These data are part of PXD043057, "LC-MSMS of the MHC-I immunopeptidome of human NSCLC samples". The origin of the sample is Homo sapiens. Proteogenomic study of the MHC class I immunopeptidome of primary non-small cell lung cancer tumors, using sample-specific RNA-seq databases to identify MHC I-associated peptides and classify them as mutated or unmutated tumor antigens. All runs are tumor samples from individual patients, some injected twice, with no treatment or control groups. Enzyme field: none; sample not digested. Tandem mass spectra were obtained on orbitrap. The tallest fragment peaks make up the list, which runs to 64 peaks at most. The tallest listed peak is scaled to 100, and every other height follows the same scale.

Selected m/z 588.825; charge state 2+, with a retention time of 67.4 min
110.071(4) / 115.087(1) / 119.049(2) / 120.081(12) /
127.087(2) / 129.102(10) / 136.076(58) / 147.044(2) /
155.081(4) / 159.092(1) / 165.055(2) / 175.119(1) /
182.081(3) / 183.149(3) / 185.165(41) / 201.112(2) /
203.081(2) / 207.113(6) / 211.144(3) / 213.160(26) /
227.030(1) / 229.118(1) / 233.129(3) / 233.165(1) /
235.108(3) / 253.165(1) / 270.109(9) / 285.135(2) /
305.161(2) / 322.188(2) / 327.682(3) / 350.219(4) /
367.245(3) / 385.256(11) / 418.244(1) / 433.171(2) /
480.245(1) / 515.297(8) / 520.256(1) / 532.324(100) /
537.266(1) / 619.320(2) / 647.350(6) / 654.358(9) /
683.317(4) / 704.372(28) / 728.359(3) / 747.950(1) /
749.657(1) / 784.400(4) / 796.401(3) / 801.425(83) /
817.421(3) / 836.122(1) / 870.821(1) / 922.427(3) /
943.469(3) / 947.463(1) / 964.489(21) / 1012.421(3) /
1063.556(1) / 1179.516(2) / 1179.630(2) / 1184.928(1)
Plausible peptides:
1) LVYPGDPLRF [99%]
Mods: none | Matched intensity: 79% | Backbone bonds with an ion: 7 of 9 | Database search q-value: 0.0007 | Protein match: tRNA-splicing endonuclease subunit Sen34 (TSEN34, Q9BSV6) | Position in protein: 245-254 | Observed mass: 1175.635 Da | Order taken from the database: P7-L8, R9-F10
Peak labels: 322.188 [y2], 532.324 [y4], 647.350 [y5], 704.372 [y6], 801.425 [y7], 964.489 [y8], 1063.556 [y9], 213.160 [b2], 305.161 [y2-17], 418.244 [y3-17], 515.297 [y4-17], 784.400 [y7-17], 947.463 [y8-17], 185.165 [a2], 127.087 [int PG-28], 155.081 [int PG], 183.149 [int PL-28], 211.144 [int PL], 270.109 [int PGD], 367.245 [int PLR], 433.171 [int YPGD], 480.245 [int PGDPL], 120.081 [immonium F], 136.076 [immonium Y]